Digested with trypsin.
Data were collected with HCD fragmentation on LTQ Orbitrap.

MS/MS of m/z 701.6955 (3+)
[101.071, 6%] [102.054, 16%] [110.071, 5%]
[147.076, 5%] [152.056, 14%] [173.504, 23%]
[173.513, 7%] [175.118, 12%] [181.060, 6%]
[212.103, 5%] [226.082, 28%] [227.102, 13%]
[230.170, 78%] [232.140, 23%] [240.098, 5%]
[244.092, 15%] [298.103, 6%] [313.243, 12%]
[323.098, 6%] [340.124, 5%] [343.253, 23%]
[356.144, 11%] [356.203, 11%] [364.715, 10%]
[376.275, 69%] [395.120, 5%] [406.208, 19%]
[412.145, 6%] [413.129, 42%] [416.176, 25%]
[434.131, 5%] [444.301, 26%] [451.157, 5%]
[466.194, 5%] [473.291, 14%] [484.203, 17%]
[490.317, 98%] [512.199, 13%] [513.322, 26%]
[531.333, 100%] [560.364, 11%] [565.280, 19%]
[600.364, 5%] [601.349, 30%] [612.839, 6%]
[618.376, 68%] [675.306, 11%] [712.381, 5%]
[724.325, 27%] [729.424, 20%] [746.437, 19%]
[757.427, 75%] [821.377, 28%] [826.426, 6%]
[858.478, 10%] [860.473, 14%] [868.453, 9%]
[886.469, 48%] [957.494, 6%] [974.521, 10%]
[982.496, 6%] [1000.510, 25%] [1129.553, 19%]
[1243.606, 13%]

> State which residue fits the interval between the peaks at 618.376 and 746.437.
The difference is 128.061, which corresponds to glutamine (Q), residue mass 128.059.

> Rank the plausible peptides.
(+229.16)-ITSPEENENNQQNK(+229.16) (almost certain, 99%)

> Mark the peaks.
Imm-Q at 101.071, Imm-E at 102.054, internal-EN-H2O at 226.082, internal-PE at 227.102, whole tag at 230.170, internal-EN at 244.092, b1+ at 343.253, internal-PEE at 356.144, y1+ at 376.275, b2+ at 444.301, y2-NH3+ at 473.291, y2+ at 490.317, b3-H2O+ at 513.322, b3+ at 531.333, y3-H2O+ at 600.364, y3-NH3+ at 601.349, y3+ at 618.376, y4+ at 746.437, b5+ at 757.427, y12-H2O++ at 821.377, a6+ at 858.478, y5+ at 860.473, b6-H2O+ at 868.453, b6+ at 886.469, y6-NH3+ at 957.494, y6+ at 974.521, b7-H2O+ at 982.496, b7+ at 1000.510, b8+ at 1129.553, b9+ at 1243.606